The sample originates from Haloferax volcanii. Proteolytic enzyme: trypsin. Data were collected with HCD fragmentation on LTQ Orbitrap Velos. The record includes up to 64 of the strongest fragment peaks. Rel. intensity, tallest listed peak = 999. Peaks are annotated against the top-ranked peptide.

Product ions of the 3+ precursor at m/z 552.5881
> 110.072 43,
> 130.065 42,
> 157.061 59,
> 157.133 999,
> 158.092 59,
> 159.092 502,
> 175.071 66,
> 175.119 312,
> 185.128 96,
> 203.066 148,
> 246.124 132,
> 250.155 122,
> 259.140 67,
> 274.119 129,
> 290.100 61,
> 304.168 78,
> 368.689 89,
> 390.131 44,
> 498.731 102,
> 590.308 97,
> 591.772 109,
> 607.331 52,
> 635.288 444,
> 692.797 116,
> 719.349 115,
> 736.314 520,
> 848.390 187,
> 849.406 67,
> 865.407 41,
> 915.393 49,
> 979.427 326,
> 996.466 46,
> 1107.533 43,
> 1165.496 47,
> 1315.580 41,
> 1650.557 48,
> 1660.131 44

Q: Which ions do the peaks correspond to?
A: 175.119 -> y1; 607.331 -> y4; 368.689 -> y5^2; 865.407 -> y6; 996.466 -> y7; 498.731 -> y7^2; 591.772 -> y8^2; 635.288 -> y9^2; 692.797 -> y10^2; 736.314 -> y11^2; 185.128 -> b2; 158.092 -> y1-17; 590.308 -> y4-17; 719.349 -> y5-17; 848.390 -> y6-17; 979.427 -> y7-17; 1165.496 -> y8-17; 157.133 -> a2; 175.071 -> int SD-28; 203.066 -> int SD; 246.124 -> int SW-28; 274.119 -> int SW; 290.100 -> int SDS; 390.131 -> int MEE; 159.092 -> W immonium

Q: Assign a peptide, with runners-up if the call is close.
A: AISDSWMEEFRER
Estimated confidence: 99%

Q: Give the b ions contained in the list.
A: b2.

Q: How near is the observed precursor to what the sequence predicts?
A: Theory gives m/z 552.5876; the error is then +0.9 ppm.